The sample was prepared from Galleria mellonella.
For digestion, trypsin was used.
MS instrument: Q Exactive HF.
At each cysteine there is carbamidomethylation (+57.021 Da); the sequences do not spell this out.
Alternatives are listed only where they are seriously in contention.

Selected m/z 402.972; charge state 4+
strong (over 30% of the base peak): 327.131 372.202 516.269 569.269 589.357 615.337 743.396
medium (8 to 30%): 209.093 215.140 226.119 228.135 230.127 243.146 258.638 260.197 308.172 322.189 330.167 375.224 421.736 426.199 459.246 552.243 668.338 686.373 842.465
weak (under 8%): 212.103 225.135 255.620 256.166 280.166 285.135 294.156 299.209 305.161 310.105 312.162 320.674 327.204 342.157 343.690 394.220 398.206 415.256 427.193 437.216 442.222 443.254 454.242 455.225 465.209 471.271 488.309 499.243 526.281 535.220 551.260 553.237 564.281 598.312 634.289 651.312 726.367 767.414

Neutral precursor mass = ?
1607.859 Da, calculated as (m/z − 1.00728) × 4.

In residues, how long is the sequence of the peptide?
The peptide is 15 residues long.

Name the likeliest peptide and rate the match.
{"NKPNDVVVGAVGHFR": "99%"}

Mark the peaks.
212.103 (int PN) | 225.135 (b2-H2O) | 226.119 (b2-NH3) | 228.135 (int VGA) | 230.127 (y3 2+) | 243.146 (b2) | 256.166 (int VVG) | 258.638 (y4 2+) | 285.135 (b5 2+) | 294.156 (int VGH) | 305.161 (y2-NH3) | 308.172 (y5 2+) | 322.189 (y2) | 327.131 (int PND) | 327.204 (int VVGA) | 342.157 (int GHF) | 343.690 (y6 2+) | 372.202 (y7 2+) | 421.736 (y8 2+) | 426.199 (int PNDV) | 437.216 (b4-NH3) | 442.222 (y3-NH3) | 454.242 (b4) | 455.225 (int KPND) | 459.246 (y3) | 471.271 (y9 2+) | 499.243 (y4-NH3) | 516.269 (y4) | 551.260 (b5-H2O) | 552.243 (b5-NH3) | 569.269 (b5) | 598.312 (y5-NH3) | 615.337 (y5) | 651.312 (b6-NH3) | 668.338 (b6) | 686.373 (y6) | 726.367 (y7-NH3) | 743.396 (y7) | 842.465 (y8)

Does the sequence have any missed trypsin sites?
Count: 0.